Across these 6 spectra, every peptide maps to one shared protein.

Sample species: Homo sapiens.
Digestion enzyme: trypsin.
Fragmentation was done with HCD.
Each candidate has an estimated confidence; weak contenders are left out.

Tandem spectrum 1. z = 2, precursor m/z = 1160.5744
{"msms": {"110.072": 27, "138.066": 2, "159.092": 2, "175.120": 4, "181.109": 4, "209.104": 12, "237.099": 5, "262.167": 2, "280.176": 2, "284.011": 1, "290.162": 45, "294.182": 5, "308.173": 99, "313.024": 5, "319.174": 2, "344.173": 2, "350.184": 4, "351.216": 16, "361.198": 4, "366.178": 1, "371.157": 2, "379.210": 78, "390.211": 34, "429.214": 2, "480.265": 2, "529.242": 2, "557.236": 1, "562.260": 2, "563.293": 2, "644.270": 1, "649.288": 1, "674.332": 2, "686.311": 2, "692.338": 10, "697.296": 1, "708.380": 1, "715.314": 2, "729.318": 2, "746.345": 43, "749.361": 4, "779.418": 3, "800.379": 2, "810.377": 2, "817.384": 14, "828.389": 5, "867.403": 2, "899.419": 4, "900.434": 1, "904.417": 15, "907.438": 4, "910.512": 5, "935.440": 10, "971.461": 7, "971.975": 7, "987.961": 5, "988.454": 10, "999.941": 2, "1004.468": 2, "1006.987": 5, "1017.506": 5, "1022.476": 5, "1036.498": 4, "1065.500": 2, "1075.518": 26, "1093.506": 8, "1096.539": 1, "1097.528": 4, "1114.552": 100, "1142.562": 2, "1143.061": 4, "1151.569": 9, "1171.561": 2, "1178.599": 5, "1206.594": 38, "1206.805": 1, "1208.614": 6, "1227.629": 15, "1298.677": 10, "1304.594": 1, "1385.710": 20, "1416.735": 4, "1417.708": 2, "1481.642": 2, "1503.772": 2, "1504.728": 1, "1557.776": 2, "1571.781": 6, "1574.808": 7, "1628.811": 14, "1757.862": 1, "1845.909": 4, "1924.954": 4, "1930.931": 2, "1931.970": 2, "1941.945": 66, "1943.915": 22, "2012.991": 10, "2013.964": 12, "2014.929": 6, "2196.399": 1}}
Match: GIHAPSEGWSALPLSAPSGN(deam)ASGR (0.99)
Identified fragments: 110.072 [Imm-H]; 159.092 [Imm-W]; 175.120 [y1]; 181.109 [HA-CO internal]; 209.104 [HA internal]; 280.176 [a3]; 290.162 [b3-H2O]; 308.173 [b3]; 319.174 [y3]; 351.216 [a4]; 361.198 [b4-H2O]; 371.157 [PSEG internal]; 379.210 [b4]; 390.211 [y4]; 557.236 [PSEGW internal]; 562.260 [y6]; 563.293 [b6]; 644.270 [PSEGWS internal]; 649.288 [y7]; 674.332 [b7-H2O]; 692.338 [b7]; 729.318 [y8-NH3]; 746.345 [y8]; 749.361 [b8]; 817.384 [y9]; 904.417 [y10]; 935.440 [b9]; 971.461 [y20++]; 1004.468 [b10-H2O]; 1006.987 [y21++]; 1017.506 [y11]; 1022.476 [b10]; 1036.498 [b22-NH3++]; 1075.518 [y22++]; 1093.506 [b11]; 1096.539 [y12-H2O]; 1097.528 [y12-NH3]; 1114.552 [y12]; 1151.569 [prec-H2O++]; 1178.599 [a12]; 1206.594 [b12]; 1227.629 [y13]; 1298.677 [y14]; 1385.710 [y15]; 1416.735 [b14]; 1503.772 [b15]; 1571.781 [y16]; 1574.808 [b16]; 1628.811 [y17]; 1757.862 [y18]; 1930.931 [b20]; 1941.945 [y20]; 2012.991 [y21]

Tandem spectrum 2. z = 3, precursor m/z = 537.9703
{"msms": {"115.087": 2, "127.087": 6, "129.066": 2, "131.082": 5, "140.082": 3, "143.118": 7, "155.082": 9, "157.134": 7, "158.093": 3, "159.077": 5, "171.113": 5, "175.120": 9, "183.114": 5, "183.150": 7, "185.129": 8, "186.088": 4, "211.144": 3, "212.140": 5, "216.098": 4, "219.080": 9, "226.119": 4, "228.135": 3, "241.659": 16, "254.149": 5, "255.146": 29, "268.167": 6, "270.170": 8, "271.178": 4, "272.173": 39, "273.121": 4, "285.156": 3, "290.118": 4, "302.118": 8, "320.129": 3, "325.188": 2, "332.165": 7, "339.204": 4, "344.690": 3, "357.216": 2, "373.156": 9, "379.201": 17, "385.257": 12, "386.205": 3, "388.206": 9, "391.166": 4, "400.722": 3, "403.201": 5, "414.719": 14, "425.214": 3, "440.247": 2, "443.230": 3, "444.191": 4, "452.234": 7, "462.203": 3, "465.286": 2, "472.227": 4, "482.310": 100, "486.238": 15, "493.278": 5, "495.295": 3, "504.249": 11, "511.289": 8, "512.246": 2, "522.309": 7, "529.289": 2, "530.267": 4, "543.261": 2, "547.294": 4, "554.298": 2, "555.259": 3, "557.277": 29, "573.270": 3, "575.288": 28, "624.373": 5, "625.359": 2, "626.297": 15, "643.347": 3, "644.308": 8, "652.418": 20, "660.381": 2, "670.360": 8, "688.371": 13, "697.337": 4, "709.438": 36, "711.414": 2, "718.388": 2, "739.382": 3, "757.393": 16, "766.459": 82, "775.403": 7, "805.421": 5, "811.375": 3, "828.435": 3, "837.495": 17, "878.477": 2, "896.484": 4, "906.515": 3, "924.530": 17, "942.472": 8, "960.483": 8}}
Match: LAM(ox)ATALSAGGLGPLPR (0.99)
Identified fragments: 127.087 [GP-CO internal]; 129.066 [AG internal]; 131.082 [SA-CO internal]; 143.118 [GL-CO internal]; 155.082 [GP internal]; 157.134 [a2]; 158.093 [y1-NH3]; 159.077 [SA internal]; 171.113 [GL internal]; 175.120 [y1]; 183.150 [PL-CO internal]; 185.129 [b2]; 186.088 [AGG internal]; 211.144 [PL internal]; 216.098 [SAG internal]; 219.080 [AM(ox) internal]; 228.135 [GGL internal]; 241.659 [y4++]; 255.146 [y2-NH3]; 268.167 [b3-CH4SO]; 270.170 [y5++]; 272.173 [y2]; 273.121 [SAGG internal]; 285.156 [GGLG internal]; 290.118 [AM(ox)A internal]; 302.118 [M(ox)AT-H2O internal]; 320.129 [M(ox)AT internal]; 325.188 [GLGP internal]; 332.165 [b3]; 339.204 [b4-CH4SO]; 357.216 [ATAL internal]; 385.257 [y3]; 391.166 [AM(ox)AT internal]; 403.201 [b4]; 465.286 [y4-NH3]; 482.310 [y4]; 486.238 [b5-H2O]; 504.249 [b5]; 511.289 [b6-CH4SO]; 522.309 [y5-NH3]; 547.294 [a6]; 557.277 [b6-H2O]; 575.288 [b6]; 624.373 [b7-CH4SO]; 652.418 [y6]; 660.381 [a7]; 670.360 [b7-H2O]; 688.371 [b7]; 709.438 [y7]; 757.393 [b8-H2O]; 766.459 [y8]; 775.403 [b8]; 828.435 [b9-H2O]; 837.495 [y9]; 896.484 [b11-CH4SO]; 906.515 [y10-H2O]; 924.530 [y10]; 942.472 [b11-H2O]; 960.483 [b11]

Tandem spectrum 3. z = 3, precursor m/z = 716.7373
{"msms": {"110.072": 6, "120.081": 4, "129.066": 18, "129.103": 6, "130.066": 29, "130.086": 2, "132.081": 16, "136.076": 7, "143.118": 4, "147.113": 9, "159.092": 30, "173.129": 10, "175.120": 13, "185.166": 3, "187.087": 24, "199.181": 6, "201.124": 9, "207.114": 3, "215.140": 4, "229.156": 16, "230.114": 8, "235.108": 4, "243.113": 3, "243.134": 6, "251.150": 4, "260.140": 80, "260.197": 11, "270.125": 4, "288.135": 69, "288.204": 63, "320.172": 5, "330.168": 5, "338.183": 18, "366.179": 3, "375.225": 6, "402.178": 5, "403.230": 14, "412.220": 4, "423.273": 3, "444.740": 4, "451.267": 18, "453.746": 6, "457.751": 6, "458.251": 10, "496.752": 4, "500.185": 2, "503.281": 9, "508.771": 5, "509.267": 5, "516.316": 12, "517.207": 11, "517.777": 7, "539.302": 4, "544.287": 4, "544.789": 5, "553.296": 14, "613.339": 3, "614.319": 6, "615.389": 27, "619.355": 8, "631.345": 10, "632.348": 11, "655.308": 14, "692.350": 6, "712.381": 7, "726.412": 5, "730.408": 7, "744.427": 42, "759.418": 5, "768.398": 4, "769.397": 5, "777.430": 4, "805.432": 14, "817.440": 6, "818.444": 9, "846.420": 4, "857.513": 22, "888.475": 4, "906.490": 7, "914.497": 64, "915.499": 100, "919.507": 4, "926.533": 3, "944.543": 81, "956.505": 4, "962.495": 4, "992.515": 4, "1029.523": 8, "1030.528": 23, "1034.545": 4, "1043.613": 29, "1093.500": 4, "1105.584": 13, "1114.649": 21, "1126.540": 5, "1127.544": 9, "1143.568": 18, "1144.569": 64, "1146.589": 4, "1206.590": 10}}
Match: LSHLPAWTQAVSLEVLDLR (0.99)
Identified fragments: 110.072 [Imm-H]; 159.092 [Imm-W]; 173.129 [a2]; 175.120 [y1]; 201.124 [b2]; 288.204 [y2]; 320.172 [b3-H2O]; 330.168 [SLE internal]; 338.183 [b3]; 403.230 [y3]; 423.273 [a4]; 444.740 [b8-H2O++]; 451.267 [b4]; 453.746 [b8++]; 508.771 [b9-H2O++]; 509.267 [b9-NH3++]; 516.316 [y4]; 517.777 [b9++]; 544.287 [b10-H2O++]; 544.789 [b10-H2O++ M+1]; 553.296 [b10++]; 613.339 [y11-NH3++]; 615.389 [y5]; 619.355 [b6]; 726.412 [y6-H2O]; 744.427 [y6]; 805.432 [b7]; 857.513 [y7]; 888.475 [b8-H2O]; 906.490 [b8]; 926.533 [y8-H2O]; 944.543 [y8]; 1034.545 [b9]; 1043.613 [y9]; 1105.584 [b10]; 1114.649 [y10]

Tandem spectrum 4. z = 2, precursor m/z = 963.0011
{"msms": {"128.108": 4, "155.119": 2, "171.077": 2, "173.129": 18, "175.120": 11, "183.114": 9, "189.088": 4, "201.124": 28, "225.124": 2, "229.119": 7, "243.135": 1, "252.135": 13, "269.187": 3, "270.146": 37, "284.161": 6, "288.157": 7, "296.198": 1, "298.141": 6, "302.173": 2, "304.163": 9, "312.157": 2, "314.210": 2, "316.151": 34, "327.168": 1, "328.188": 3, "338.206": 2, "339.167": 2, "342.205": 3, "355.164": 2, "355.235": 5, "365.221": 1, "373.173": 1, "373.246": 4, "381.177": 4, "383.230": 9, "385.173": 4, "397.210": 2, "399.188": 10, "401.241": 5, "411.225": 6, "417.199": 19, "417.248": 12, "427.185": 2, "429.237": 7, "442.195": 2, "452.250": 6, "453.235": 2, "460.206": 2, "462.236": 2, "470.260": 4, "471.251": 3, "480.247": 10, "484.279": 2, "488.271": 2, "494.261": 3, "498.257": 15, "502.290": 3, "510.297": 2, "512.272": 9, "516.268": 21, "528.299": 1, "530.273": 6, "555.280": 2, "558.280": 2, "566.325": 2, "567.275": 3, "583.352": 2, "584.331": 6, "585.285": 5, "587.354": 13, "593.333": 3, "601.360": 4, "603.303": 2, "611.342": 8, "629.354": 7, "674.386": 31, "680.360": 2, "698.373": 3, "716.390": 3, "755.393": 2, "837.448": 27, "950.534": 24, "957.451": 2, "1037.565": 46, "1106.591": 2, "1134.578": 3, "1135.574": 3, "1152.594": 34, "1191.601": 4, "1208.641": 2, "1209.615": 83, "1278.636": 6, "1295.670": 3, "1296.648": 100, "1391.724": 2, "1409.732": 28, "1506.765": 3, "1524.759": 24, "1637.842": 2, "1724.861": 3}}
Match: VTSLDLSGN(deam)SLYSGLLER (0.99)
Identified fragments: 171.077 [TS-H2O internal]; 173.129 [a2]; 175.120 [y1]; 183.114 [b2-H2O]; 189.088 [TS internal]; 201.124 [b2]; 225.124 [LE-H2O internal]; 229.119 [LD internal]; 243.135 [LE internal]; 270.146 [b3-H2O]; 284.161 [TSL-H2O internal]; 288.157 [b3]; 298.141 [SLD-H2O internal]; 302.173 [TSL internal]; 304.163 [y2]; 316.151 [SLD internal]; 342.205 [LDL internal]; 373.173 [DLSG internal]; 373.246 [a4]; 383.230 [b4-H2O]; 401.241 [b4]; 417.199 [TSLD internal]; 417.248 [y3]; 429.237 [SLDL internal]; 488.271 [a5]; 498.257 [b5-H2O]; 516.268 [b5]; 587.354 [y5]; 601.360 [a6]; 611.342 [b6-H2O]; 629.354 [b6]; 674.386 [y6]; 698.373 [b7-H2O]; 716.390 [b7]; 755.393 [b8-H2O]; 837.448 [y7]; 950.534 [y8]; 957.451 [b10-H2O]; 1037.565 [y9]; 1134.578 [y10-H2O]; 1135.574 [y10-NH3]; 1152.594 [y10]; 1191.601 [y11-H2O]; 1209.615 [y11]; 1278.636 [y12-H2O]; 1296.648 [y12]; 1391.724 [y13-H2O]; 1409.732 [y13]; 1524.759 [y14]; 1637.842 [y15]

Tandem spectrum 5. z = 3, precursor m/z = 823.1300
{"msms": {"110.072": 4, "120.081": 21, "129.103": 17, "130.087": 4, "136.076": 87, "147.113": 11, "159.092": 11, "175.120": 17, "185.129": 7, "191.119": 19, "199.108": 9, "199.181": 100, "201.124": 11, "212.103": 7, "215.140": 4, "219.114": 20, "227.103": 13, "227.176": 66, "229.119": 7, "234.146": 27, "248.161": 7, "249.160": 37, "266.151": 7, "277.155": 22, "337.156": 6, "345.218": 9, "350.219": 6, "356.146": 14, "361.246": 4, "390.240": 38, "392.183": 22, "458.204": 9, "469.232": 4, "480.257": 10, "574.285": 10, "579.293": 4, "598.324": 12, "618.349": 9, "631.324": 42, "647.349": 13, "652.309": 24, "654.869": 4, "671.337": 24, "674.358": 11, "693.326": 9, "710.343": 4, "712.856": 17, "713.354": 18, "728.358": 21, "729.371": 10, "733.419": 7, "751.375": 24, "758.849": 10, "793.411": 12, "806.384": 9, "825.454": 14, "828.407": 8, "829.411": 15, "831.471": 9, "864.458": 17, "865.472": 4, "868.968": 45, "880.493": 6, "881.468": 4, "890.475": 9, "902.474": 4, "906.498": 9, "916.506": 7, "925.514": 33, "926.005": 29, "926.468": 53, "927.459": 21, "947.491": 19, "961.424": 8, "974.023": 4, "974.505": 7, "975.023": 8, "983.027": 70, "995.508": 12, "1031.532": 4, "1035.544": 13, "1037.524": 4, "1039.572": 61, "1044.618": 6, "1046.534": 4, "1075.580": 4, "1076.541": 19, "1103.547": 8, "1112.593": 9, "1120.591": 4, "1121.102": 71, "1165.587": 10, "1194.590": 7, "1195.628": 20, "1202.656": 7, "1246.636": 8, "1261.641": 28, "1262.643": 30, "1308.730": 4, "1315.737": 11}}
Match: LIYLN(deam)LSNNLIRLPTGPPQDSK (0.99)
Identified fragments: 129.103 [y1-H2O]; 130.087 [y1-NH3]; 136.076 [Imm-Y]; 147.113 [y1]; 199.108 [PT internal]; 199.181 [a2]; 201.124 [LS internal]; 227.176 [b2]; 229.119 [LN(deam) internal]; 234.146 [y2]; 249.160 [IY-CO internal]; 277.155 [IY internal]; 390.240 [b3]; 392.183 [YLN(deam) internal]; 574.285 [y5]; 598.324 [y11++]; 618.349 [b5]; 654.869 [y12++]; 671.337 [y6]; 710.343 [y7-H2O]; 728.358 [y7]; 825.454 [y15++]; 829.411 [y8]; 868.968 [y16++]; 916.506 [y17-H2O++]; 925.514 [y17++]; 926.468 [y9]; 974.023 [y18-H2O++]; 974.505 [y18-NH3++]; 983.027 [y18++]; 1039.572 [y19++]; 1112.593 [y20-NH3++]; 1121.102 [y20++]; 1308.730 [y12]

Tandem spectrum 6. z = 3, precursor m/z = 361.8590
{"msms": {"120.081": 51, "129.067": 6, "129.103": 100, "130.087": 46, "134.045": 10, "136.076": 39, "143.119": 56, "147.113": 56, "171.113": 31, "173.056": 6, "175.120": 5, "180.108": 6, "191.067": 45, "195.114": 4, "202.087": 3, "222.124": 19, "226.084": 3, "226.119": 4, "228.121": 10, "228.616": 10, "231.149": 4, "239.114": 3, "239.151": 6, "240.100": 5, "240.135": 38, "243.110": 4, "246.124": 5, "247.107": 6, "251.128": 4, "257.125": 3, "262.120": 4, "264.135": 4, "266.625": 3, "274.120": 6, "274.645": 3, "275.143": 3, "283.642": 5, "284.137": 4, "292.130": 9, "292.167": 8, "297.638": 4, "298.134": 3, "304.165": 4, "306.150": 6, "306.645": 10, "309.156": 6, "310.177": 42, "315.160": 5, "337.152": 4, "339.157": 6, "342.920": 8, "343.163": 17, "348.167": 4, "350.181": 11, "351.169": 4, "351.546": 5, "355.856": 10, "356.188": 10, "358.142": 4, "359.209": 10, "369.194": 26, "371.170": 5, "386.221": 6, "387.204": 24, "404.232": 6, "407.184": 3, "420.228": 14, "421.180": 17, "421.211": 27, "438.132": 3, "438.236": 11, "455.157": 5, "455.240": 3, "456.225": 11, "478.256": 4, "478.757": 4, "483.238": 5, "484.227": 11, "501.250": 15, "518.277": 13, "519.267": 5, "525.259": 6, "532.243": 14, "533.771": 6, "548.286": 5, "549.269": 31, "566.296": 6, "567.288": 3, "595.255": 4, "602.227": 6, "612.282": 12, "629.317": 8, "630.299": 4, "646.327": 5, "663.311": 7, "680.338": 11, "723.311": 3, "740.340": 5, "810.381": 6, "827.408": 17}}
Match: QKFNQQYK (0.99)
Identified fragments: 120.081 [Imm-F]; 129.103 [y1-H2O]; 130.087 [y1-NH3]; 136.076 [Imm-Y]; 147.113 [y1]; 239.151 [b2-H2O]; 240.135 [b2-NH3]; 243.110 [NQ internal]; 251.128 [b4-NH3++]; 257.125 [QQ internal]; 262.120 [FN internal]; 264.135 [QY-CO internal]; 292.130 [QY internal]; 292.167 [y2-H2O]; 310.177 [y2]; 315.160 [b5-NH3++]; 355.856 [prec-H2O+++]; 356.188 [prec-NH3+++]; 371.170 [NQQ internal]; 386.221 [b3-H2O]; 387.204 [b3-NH3]; 404.232 [b3]; 420.228 [y3-H2O]; 421.211 [y3-NH3]; 438.236 [y3]; 478.256 [y7++]; 478.757 [y7++ M+1]; 501.250 [b4-NH3]; 518.277 [b4]; 548.286 [y4-H2O]; 549.269 [y4-NH3]; 566.296 [y4]; 646.327 [b5]; 663.311 [y5-NH3]; 680.338 [y5]; 810.381 [y6-NH3]; 827.408 [y6]

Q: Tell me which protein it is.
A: Transforming growth factor beta activator LRRC32 (LRRC32, Q14392).

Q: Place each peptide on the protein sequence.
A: LAMATALSAGGLGPLPR (109-125), VTSLDLSGNSLYSGLLER (126-143), LIYLNLSNNLIRLPTGPPQDSK (267-288), GIHAPSEGWSALPLSAPSGNASGR (289-312), LSHLPAWTQAVSLEVLDLR (526-544), QKFNQQYK (654-661).

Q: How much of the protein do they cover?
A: That is 108 of 662 residues, so 16%.